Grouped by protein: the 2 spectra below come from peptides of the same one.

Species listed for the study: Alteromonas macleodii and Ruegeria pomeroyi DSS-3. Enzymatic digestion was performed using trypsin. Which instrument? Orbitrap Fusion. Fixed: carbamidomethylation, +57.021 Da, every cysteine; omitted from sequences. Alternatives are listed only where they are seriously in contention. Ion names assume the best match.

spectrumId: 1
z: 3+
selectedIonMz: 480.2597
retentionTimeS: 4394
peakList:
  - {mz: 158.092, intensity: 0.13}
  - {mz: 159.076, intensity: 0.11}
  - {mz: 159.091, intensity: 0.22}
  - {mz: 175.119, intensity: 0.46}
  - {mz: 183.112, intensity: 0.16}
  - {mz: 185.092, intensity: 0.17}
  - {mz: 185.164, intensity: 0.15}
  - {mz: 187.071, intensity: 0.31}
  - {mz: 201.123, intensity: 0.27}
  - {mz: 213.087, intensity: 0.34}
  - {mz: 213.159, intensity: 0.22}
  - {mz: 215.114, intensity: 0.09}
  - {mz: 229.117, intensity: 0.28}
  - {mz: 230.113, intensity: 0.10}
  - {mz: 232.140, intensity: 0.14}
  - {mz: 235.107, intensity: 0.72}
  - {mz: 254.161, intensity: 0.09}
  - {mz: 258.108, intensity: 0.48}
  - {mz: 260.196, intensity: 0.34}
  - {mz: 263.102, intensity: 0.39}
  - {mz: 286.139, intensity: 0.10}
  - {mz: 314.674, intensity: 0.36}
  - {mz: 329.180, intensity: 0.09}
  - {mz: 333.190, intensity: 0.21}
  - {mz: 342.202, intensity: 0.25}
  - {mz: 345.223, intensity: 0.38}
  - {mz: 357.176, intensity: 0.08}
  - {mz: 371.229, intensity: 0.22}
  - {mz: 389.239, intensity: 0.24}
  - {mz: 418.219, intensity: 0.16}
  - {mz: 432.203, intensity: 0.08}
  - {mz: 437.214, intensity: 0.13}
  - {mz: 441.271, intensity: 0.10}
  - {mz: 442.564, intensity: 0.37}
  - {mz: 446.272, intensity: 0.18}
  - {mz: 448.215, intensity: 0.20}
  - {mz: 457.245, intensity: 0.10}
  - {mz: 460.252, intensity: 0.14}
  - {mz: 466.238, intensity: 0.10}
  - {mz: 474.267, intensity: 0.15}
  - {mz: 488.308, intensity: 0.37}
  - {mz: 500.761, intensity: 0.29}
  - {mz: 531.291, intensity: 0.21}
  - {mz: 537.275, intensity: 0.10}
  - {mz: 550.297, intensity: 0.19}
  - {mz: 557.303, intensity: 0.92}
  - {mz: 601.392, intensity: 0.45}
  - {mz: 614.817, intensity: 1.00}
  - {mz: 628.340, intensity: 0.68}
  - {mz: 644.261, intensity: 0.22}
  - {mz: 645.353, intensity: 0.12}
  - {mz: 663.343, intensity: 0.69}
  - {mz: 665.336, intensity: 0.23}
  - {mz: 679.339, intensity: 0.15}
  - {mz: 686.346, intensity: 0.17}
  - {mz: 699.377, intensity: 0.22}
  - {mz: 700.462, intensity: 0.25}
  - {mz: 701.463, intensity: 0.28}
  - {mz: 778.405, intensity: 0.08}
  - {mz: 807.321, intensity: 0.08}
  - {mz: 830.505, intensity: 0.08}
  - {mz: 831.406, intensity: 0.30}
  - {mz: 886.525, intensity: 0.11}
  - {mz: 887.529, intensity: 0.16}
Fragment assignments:
175.119	y1 +R
232.140	y2 +G
345.223	y3 +I
474.267	y4 +E
686.346	y6 +PD
457.245	y8^2 +AR
500.761	y9^2 +S
557.303	y10^2 +L
614.817	y11^2 +D
663.343	y12^2 +P
442.564	y12^3
158.092	y1-NH3
215.114	y2-NH3
Proposed peptide: IPDLSARPDEIGR
Confidence: very high, 99%
Probable second peptide in the scan: AGEVLVEIK (2+), giving b3 258.108, y2 260.196, b4 357.176, y3 389.239, y4 488.308, y5 601.392, y6 700.462, y8 886.525

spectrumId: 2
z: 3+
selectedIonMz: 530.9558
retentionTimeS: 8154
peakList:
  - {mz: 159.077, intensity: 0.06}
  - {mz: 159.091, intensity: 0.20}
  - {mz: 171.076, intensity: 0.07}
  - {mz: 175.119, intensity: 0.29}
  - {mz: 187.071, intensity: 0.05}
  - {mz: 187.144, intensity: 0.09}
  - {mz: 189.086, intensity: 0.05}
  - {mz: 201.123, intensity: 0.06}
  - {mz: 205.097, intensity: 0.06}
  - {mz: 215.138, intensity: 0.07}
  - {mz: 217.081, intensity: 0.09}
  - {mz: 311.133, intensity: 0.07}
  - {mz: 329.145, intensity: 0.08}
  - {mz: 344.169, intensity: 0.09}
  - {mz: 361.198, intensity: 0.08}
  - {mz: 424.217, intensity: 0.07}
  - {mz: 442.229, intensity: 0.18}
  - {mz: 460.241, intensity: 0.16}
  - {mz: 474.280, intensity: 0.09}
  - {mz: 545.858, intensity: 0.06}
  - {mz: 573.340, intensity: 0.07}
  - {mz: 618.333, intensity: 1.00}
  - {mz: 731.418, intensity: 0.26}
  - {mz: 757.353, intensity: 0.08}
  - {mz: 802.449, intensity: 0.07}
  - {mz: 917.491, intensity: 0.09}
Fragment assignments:
175.119	y1 +R
361.198	y2 +W
474.280	y3 +L
618.333	y5 +SG
731.418	y6 +L
802.449	y7 +A
917.491	y8 +D
159.077	b2 +TG
460.241	b5 +STI
344.169	y2-NH3
329.145	b4-H2O
442.229	b5-H2O
171.076	int(ST-H2O)
187.071	int(DA)
187.144	int(TI-CO)
189.086	int(ST)
201.123	int(LS)
215.138	int(TI)
217.081	int(TD)
159.091	imm(W)
Proposed peptide: TGSTIITDALSGLWR
Confidence: very high, 99%

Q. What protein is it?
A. histidine kinase (chvG, Q5LVJ0, Ruegeria pomeroyi).

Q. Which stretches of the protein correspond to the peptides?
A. TGSTIITDALSGLWR (162-176), IPDLSARPDEIGR (310-322).

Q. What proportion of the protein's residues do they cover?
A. Out of 569 residues, 28; that is 5%.